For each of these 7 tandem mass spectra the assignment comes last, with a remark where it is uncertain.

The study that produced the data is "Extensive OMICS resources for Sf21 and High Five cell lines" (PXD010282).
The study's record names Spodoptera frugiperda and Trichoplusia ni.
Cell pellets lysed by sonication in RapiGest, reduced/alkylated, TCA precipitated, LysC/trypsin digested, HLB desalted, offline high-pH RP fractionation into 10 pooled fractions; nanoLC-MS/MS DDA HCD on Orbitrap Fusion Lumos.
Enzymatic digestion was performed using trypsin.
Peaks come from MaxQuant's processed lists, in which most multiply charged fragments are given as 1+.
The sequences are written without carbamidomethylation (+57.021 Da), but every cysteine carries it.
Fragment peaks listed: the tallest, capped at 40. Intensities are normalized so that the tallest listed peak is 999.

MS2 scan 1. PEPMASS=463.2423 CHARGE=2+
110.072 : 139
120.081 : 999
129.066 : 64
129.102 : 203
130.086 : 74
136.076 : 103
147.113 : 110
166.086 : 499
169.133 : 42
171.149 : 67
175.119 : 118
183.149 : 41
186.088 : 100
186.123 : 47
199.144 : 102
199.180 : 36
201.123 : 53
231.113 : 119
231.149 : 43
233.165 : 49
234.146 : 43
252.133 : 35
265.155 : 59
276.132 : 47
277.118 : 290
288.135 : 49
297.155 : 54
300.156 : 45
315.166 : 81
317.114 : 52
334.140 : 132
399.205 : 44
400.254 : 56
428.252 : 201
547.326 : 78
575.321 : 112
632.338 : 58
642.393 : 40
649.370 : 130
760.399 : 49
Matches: {"KGELFGQF": "almost certain, 99%"}
Modifications: none
Residues whose order the peaks leave open: K1-G2
Peak identities:
y(1) 166.09
b(2) 186.12
b(3) 315.17
b(4) 428.25
b(5) 575.32
b(6) 632.34
b(7) 760.40
y(2)-H2O 276.13
y(2)-NH3 277.12
y(3)-NH3 334.14
b(3)-H2O 297.16
a(4) 400.25
a(5) 547.33
internal GQ 186.09
internal GEL 300.16
immonium F 120.08

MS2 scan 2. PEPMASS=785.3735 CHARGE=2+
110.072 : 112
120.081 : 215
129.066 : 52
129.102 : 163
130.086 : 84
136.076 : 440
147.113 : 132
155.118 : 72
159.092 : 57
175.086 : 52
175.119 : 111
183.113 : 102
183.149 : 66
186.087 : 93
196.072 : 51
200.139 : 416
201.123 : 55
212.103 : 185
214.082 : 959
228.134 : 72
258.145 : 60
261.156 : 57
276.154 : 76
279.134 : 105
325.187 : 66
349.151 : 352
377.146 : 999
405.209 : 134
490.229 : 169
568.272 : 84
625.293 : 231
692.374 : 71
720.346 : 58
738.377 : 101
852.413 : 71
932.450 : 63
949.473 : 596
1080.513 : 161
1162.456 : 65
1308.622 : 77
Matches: {"(fo)-GQYLMPNIGYGSNK": "highly likely, 85%"}
Modifications: formylation on the N-terminus
Residues whose order the peaks leave open: G1-Q2, G11-S12
Peak identities:
y(1) 147.11
y(2) 261.16
y(4) 405.21
y(5) 568.27
y(6) 625.29
y(7) 738.38
y(8) 852.41
y(9) 949.47
y(10) 1080.51
b(2) 214.08
b(3) 377.15
b(4) 490.23
y(1)-H2O 129.10
y(1)-NH3 130.09
y(9)-NH3 932.45
b(2)-H2O 196.07
a(2) 186.09
a(3) 349.15
internal NI-CO 200.14
internal PN 212.10
internal NI 228.13
internal PNI 325.19
immonium Y 136.08

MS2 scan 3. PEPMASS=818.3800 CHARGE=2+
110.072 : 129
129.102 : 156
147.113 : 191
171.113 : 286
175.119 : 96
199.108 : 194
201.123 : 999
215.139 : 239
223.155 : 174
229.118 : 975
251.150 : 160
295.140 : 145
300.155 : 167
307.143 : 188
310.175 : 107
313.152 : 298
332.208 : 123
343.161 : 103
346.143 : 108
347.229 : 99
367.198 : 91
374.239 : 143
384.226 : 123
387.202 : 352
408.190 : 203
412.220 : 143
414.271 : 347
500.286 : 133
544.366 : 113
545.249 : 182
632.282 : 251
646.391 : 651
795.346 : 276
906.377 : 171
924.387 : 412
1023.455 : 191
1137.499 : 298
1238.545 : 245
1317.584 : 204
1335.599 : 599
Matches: {"DLAPTNVEYSHTCK at M+1": "almost certain, 99%"}
Modifications: only the fixed ones
Residues whose order the peaks leave open: D1-L2
Peak identities:
y(1) 147.11
y(2) 307.14
y(3) 408.19
y(4) 545.25
y(5) 632.28
y(6) 795.35
y(7) 924.39
y(8) 1023.46
y(9) 1137.50
y(10) 1238.55
y(11) 1335.60
b(2) 229.12
b(3) 300.16
y(1)-H2O 129.10
y(7)-H2O 906.38
y(11)-H2O 1317.58
a(2) 201.12
internal PT-CO 171.11
internal PT 199.11
internal PTN-H2O 295.14
internal PTN 313.15
internal NVE 343.16
internal PTNV 412.22
immonium H 110.07

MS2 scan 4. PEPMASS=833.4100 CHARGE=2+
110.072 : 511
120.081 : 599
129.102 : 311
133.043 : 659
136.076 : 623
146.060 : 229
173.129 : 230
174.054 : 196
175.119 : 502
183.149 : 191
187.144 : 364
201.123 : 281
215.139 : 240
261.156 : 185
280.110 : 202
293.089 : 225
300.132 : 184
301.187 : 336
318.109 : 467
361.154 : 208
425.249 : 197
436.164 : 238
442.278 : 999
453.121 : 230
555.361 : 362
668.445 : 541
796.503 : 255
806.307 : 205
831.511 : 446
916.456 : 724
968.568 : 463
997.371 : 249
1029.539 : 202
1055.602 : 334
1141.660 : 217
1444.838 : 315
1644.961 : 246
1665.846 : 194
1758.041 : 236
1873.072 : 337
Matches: {"SLCFQLPAMLQDNK at M+1": "more likely than not, 75%"}
Peak identities:
y(2) 261.16
y(8) 916.46
y(9) 1029.54
b(2) 201.12
b(3) 361.15
y(1)-H2O 129.10
a(2) 173.13
immonium F 120.08
immonium C(cam) 133.04

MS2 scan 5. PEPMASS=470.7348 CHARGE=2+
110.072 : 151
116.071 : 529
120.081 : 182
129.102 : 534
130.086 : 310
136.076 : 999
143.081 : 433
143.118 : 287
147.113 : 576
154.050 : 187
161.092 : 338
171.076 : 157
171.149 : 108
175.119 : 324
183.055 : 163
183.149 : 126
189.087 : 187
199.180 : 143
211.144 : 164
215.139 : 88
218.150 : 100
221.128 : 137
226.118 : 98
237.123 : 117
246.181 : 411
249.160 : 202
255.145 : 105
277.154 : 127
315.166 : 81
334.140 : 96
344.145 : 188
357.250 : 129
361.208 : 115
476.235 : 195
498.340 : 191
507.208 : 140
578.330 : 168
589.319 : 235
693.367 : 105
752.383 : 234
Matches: {"STYLDDVK": "almost certain, 99%"}
Modifications: none
Protein: Isoleucine--tRNA ligase, cytoplasmic (LOC118274277, A0A2H1W1Y2)
Residues whose order the peaks leave open: S1-T2
Peak identities:
y(1) 147.11
y(2) 246.18
y(3) 361.21
y(4) 476.24
y(5) 589.32
y(6) 752.38
b(2) 189.09
y(1)-H2O 129.10
y(1)-NH3 130.09
b(2)-H2O 171.08
b(3)-H2O 334.14
a(2) 161.09
internal YL-CO 249.16
internal YL 277.15
internal LDD 344.15
internal YLDD 507.21
immonium Y 136.08

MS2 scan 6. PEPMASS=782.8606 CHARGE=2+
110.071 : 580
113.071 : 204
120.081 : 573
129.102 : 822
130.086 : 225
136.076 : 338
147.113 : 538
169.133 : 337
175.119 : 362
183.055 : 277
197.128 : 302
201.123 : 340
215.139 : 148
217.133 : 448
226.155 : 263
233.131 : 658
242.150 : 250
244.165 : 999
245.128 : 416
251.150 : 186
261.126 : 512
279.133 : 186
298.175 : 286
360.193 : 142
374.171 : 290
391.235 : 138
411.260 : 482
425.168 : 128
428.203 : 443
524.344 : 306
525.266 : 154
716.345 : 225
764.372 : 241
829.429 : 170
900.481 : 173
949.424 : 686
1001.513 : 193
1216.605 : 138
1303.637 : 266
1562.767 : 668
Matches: {"DIQHCM(ox)GMLAFPK at M+1": "less likely, 35%", "DIQHCMGM(ox)LAFPK at M+1": "less likely, 20%"}
Peak identities, taking the likeliest candidate:
y(1) 147.11
y(2) 244.17
y(3) 391.24
y(1)-H2O 129.10
y(1)-NH3 130.09
y(2)-H2O 226.16
y(12)-NH3²⁺ 716.35
a(2) 201.12
immonium H 110.07
immonium F 120.08

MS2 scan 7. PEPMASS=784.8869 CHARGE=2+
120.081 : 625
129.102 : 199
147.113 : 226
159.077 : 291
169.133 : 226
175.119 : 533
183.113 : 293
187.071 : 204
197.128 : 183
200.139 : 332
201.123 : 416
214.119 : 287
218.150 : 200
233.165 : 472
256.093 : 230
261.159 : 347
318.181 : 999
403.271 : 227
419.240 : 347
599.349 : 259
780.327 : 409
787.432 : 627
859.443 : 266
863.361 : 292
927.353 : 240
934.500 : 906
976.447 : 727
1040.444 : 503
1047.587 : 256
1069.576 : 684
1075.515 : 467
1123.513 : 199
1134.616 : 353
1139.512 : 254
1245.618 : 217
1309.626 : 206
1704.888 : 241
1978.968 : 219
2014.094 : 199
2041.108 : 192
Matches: {"SDMTSLFSTPDVIR": "highly likely, 90%"}
Modifications: none
Residues whose order the peaks leave open: S1-T4, S8-T9, P10-I13
Peak identities:
y(1) 175.12
y(5) 599.35
y(7) 787.43
y(8) 934.50
y(9) 1047.59
y(10) 1134.62
immonium F 120.08